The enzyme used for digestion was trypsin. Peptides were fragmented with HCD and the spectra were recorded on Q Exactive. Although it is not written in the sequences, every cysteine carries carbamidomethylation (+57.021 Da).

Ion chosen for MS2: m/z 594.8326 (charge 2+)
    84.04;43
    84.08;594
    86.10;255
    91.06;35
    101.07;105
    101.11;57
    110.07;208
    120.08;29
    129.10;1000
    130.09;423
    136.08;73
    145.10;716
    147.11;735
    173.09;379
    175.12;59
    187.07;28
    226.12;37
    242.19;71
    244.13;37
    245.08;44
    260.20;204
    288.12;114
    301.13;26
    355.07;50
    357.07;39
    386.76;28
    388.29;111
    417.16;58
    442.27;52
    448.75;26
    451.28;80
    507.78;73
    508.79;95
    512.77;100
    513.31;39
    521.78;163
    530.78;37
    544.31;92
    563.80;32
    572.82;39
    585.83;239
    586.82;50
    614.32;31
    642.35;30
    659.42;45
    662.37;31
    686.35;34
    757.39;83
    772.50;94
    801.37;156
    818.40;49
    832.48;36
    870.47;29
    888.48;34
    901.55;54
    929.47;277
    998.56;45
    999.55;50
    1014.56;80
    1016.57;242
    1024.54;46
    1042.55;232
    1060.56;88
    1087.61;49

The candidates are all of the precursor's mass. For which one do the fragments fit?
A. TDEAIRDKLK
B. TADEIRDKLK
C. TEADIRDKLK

The peptide is TADEIRDKLK (B).

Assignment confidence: 99%
Interpreted peaks:
129.10 → y1-H2O+
147.11 → y1+
145.10 → a2+
84.08 → imm(K-NH3)
130.09 → y1-NH3+
173.09 → b2+
929.47 → b8+
86.10 → imm(L/I)
1016.57 → y8+
585.83 → p-H2O++
1042.55 → b9+
260.20 → y2+
521.78 → b9++
801.37 → b7+
288.12 → b3+
388.29 → y3+
512.77 → b9-H2O++
508.79 → y8++
772.50 → y6+
544.31 → y9++
451.28 → y7++
1014.56 → a9+
242.19 → y2-H2O+
417.16 → b4+
101.11 → imm(K)
901.55 → y7+
442.27 → y7-H2O++
999.55 → y8-NH3+
1087.61 → y9+
1024.54 → b9-H2O+
998.56 → y8-H2O+
659.42 → y5+
245.08 → int. DE
84.04 → imm(E-H2O)
513.31 → int. IRDK
244.13 → int. DK
686.35 → b6+
187.07 → int. AD
386.76 → y6++